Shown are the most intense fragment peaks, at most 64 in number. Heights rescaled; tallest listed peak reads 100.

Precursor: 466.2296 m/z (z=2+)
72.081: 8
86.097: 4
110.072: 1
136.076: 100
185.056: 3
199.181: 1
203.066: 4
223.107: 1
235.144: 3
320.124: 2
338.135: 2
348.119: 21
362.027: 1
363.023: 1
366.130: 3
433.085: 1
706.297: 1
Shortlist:
1. [Carbamidomethyl]-FSPPSDPK, speculative, 15%
2. FSPPSD[Carbamidomethyl]PK, speculative, 15%
These differ only in where the modification sits.
Peak labels for the leading candidate: none

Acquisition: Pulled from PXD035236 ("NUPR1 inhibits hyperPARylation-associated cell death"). Organism: Homo sapiens. Sample details: strain: MiaPaCa-2; material: cell lysate immunoprecipitate; genotype: GFP-NUPR1 overexpression; treatment: glucose starvation; time: 24 h; extract: anti-GFP immunoprecipitation (GFP-Trap). The protease here was trypsin. Acquisition details: instrument Q Exactive Plus, fragmentation HCD.